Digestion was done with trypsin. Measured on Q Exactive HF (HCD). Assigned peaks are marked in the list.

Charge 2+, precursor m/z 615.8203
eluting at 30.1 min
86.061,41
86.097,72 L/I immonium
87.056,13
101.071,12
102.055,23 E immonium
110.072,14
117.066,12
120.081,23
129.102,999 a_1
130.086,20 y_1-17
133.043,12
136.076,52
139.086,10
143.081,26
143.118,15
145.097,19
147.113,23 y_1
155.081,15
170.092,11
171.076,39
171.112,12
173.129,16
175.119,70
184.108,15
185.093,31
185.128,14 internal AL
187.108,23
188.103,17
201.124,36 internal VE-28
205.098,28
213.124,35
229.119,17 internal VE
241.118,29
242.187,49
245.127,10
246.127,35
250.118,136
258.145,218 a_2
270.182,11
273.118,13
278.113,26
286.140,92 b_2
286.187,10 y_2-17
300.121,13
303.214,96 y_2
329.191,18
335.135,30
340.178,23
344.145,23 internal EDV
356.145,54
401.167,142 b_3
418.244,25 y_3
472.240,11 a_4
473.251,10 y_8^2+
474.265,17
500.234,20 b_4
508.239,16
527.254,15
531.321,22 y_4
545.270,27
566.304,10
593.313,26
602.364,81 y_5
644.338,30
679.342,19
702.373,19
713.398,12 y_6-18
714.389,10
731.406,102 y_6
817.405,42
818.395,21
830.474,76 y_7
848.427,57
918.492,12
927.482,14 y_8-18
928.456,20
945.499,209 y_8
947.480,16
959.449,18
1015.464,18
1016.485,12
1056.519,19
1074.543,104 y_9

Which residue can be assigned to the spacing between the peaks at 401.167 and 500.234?
The gap equals 99.067 and corresponds to valine (V), which has a residue mass of 99.068.

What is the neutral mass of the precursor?
1229.626 Da, from (m/z − 1.00728) × 2.

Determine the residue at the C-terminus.
K, lysine.

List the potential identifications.
(cam)-VEDVEALDRK
Confidence in the match: 85%